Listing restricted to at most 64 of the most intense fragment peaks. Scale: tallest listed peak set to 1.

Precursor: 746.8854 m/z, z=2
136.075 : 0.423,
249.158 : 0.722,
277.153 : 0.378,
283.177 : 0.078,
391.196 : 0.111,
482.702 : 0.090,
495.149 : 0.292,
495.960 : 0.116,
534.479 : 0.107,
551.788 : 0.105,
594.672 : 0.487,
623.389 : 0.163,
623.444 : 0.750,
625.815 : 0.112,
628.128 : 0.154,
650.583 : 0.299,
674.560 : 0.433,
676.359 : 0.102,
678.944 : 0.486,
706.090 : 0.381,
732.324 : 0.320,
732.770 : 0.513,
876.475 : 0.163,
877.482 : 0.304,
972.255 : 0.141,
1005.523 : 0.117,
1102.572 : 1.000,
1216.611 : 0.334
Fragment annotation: 1102.572 is y10+; 249.158 is a2+; 136.075 is imm(Y); 277.153 is b2+; 1216.611 is y11+; 876.475 is y8+; 1005.523 is y9+; 391.196 is b3+; 551.788 is y10++; 676.359 is y6+
Best match: YINPESINNTISK
Certainty: 90%
Molecular formula: C65H105N17O23; Theoretical neutral mass: 1491.7569 Da; Precursor error: -0.5 ppm; Explained intensity: 40%; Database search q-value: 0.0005; Source protein: Leucine-rich repeat-containing protein (SS50377_14214, V6LLT2); Location: 467-479; Observed mass: 1491.756 Da; Residues whose order the peaks leave open: Y1-I2, S6-I7, N8-K13

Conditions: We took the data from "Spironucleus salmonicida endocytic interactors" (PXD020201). The origin of the sample is Spironucleus salmonicida. The study looks at the endocytic system of Giardia lamblia and related metamonads, including clathrin heavy chain (CHC) and light chain across lineages. For Spironucleus salmonicida, HA-tagged CHC interactors were identified by native (non-cross-linked) co-immunoprecipitation, with co-IPs from non-transgenic wild-type parasites as controls. Experimental condition: extract: native anti-HA co-immunoprecipitation eluate. For digestion, trypsin was used. The mass spectrometer used for acquisition was Orbitrap Fusion Lumos.